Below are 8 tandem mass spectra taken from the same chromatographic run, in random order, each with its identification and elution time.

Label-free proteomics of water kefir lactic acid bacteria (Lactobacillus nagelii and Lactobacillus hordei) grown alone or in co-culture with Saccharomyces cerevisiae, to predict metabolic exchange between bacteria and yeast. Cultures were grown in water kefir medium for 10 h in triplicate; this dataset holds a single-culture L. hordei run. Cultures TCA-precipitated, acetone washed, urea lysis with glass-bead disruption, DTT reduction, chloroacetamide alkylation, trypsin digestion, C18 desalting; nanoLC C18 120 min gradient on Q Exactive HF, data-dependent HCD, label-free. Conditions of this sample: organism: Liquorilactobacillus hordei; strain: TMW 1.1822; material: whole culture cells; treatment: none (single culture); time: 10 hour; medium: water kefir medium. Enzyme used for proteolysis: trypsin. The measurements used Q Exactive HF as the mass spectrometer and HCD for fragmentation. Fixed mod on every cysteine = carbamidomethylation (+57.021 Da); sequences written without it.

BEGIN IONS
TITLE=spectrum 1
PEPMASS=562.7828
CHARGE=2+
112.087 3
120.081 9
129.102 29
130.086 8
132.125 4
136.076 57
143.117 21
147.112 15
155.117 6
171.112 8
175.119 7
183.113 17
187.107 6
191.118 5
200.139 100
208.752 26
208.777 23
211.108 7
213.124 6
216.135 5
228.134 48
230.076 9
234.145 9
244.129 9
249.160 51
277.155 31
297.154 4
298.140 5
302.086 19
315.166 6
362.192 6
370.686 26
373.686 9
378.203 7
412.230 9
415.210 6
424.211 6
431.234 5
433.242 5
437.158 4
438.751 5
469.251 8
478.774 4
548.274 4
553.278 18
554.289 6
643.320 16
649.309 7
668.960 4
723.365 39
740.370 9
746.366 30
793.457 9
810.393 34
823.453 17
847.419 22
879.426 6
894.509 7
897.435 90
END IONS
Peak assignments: 129.102 y1-H2O; 130.086 y1-NH3; 136.076 Imm-Y; 147.112 y1; 200.139 a2; 211.108 b2-NH3; 216.135 y2-H2O; 228.134 b2; 234.145 y2; 297.154 b3-H2O; 298.140 b3-NH3; 315.166 b3; 362.192 y7++; 723.365 y7; 810.393 y8; 879.426 y9-H2O; 897.435 y9
Peptide candidates:
#1 NLSSPAGTYSK (99%)
RT (min): 35.9

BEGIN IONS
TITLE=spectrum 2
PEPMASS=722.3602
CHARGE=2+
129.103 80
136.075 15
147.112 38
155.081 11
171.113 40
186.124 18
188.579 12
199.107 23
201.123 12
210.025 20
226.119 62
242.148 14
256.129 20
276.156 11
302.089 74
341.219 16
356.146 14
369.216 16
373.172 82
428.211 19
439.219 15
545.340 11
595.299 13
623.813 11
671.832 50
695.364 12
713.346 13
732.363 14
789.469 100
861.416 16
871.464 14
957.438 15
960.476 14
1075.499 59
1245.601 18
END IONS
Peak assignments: 129.103 y1-H2O; 136.075 Imm-Y; 147.112 y1; 171.113 a2; 199.107 b2; 256.129 b3; 276.156 y2; 341.219 a4; 369.216 b4; 439.219 y3; 595.299 y5; 671.832 y12++; 713.346 parent-H2O++; 732.363 y6; 861.416 y7; 960.476 y8; 1075.499 y9; 1245.601 y11
Peptide candidates:
#1 TPGIDVEHGVYEK (99%)
RT (min): 53.3

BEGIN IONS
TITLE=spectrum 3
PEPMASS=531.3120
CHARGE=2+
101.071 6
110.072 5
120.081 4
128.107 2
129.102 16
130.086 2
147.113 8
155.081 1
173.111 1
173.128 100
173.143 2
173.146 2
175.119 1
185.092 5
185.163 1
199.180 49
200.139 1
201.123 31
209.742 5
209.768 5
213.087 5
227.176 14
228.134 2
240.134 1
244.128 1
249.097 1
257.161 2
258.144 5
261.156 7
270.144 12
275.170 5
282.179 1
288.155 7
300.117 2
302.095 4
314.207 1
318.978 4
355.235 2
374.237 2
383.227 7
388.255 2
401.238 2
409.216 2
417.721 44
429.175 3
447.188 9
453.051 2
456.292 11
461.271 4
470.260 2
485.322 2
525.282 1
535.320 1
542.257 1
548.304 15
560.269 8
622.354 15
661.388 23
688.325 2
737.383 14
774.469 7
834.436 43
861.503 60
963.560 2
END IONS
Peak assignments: 129.102 y1-H2O; 130.086 y1-NH3; 147.113 y1; 173.128 a2; 200.139 int(LN-CO); 201.123 b2; 228.134 int(LN); 244.128 y2-NH3; 261.156 y2; 270.144 b3-H2O; 288.155 b3; 314.207 int(SIL); 374.237 y3; 383.227 b4-H2O; 401.238 b4; 461.271 y4; 548.304 y5; 661.388 y6; 774.469 y7; 861.503 y8
Peptide candidates:
#1 TVSILSSLNK (99%)
Probably mixed in: LLPDSFIQK [z=2] - 227.176 b2; 275.170 y2; 388.255 y3; 535.320 y4; 622.354 y5; 737.383 y6; 834.436 y7
RT (min): 75.9

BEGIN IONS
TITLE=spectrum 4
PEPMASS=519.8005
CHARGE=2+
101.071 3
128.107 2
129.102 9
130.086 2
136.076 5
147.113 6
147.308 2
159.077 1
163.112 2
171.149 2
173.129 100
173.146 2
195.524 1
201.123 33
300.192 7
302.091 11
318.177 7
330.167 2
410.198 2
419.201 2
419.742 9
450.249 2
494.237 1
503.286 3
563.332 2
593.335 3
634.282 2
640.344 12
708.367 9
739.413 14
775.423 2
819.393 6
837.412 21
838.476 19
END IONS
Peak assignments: 129.102 y1-H2O; 130.086 y1-NH3; 147.113 y1; 173.129 a2; 201.123 b2; 300.192 b3; 419.742 y7++; 450.249 int(VVHN); 494.237 int(HNLE); 503.286 y4; 640.344 y5; 739.413 y6; 838.476 y7
Peptide candidates:
#1 TVVVHNLEK (99%)
Probably mixed in: SIEDFKNGK [z=2] - 318.177 y3; 330.167 b3; 708.367 y6; 837.412 y7
RT (min): 33.0

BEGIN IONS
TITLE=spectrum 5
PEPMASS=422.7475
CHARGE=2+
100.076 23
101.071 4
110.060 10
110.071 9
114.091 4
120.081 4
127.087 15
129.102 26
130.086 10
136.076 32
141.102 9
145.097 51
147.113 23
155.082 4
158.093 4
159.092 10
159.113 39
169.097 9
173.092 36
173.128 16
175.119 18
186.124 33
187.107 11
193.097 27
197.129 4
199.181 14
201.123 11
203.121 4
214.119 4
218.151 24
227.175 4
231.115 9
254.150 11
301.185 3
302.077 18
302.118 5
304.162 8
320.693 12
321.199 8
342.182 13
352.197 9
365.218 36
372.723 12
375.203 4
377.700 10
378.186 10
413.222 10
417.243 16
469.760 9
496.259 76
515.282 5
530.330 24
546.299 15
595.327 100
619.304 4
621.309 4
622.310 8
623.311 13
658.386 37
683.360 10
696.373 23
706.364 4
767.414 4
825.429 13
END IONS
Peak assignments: 101.071 Imm-Q; 158.093 y1-NH3; 159.113 a2; 169.097 b2-H2O; 175.119 y1; 187.107 b2; 304.162 y2; 320.693 y5-H2O++; 417.243 y3; 530.330 y4; 658.386 y5
Peptide candidates:
#1 SVQLIER (95%)
RT (min): 46.5

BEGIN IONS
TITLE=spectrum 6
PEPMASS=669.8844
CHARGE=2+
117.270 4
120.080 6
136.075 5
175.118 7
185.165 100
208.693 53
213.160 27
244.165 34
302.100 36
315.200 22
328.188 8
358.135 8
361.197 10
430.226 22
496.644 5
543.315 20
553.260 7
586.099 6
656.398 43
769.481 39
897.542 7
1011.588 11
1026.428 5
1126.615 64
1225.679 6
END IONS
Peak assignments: 185.165 a2; 213.160 b2; 244.165 y2; 315.200 y3; 328.188 b3; 358.135 int(DNQ); 430.226 y4; 543.315 y5; 553.260 b5-NH3; 656.398 y6; 769.481 y7; 897.542 y8; 1011.588 y9; 1126.615 y10; 1225.679 y11
Peptide candidates:
#1 LVDNQIIIDAPK (99%)
RT (min): 72.6

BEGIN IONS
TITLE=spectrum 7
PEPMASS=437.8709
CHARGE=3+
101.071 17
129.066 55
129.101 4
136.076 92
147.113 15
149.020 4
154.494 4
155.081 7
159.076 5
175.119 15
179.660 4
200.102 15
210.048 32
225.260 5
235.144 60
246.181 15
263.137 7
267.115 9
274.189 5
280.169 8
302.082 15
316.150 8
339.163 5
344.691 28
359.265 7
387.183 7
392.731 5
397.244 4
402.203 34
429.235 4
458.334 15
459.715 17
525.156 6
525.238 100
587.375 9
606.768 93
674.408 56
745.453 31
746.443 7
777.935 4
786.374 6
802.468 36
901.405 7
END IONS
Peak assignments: 136.076 Imm-Y; 175.119 y1; 235.144 a2; 263.137 b2; 274.189 y2; 280.169 y4++; 344.691 y5++; 402.203 y6++; 459.715 y7++; 525.238 y8++; 606.768 y9++; 786.374 y6-NH3; 901.405 y7-NH3
Peptide candidates:
#1 VYMDDEERVR (99%)
Probably mixed in: AGASEVIVK [z=2] - 129.066 b2; 147.113 y1; 200.102 b3; 246.181 y2; 359.265 y3; 458.334 y4; 587.375 y5; 674.408 y6; 802.468 y8
RT (min): 37.5

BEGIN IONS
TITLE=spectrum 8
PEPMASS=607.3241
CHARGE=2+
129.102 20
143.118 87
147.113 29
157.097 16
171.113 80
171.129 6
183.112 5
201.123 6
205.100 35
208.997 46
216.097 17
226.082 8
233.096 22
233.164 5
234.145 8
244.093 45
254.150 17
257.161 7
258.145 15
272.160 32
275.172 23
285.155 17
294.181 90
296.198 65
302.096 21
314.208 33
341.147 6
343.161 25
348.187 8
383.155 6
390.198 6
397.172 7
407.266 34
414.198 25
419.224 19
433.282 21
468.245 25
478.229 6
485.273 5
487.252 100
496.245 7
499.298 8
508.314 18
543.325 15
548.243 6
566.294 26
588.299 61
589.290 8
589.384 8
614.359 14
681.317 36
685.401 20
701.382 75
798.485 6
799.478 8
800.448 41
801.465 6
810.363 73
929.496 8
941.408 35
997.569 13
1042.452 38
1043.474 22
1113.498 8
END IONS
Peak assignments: 129.102 y1-H2O; 143.118 a2; 147.113 y1; 171.113 b2; 257.161 a3; 258.145 y2-NH3; 275.172 y2; 285.155 b3; 296.198 int(VIT-H2O); 314.208 int(VIT); 341.147 int(PDQ); 343.161 int(NEV); 390.198 y3; 397.172 b4-NH3; 414.198 b4; 487.252 y4; 496.245 b5-NH3; 588.299 y5; 701.382 y6; 800.448 y7; 929.496 y8
Peptide candidates:
#1 GLNEVITPDQK (99%)
Probably mixed in: TNPTLAAPGTIR [z=2] - 216.097 b2; 543.325 y5; 614.359 y6; 685.401 y7; 798.485 y8
RT (min): 54.2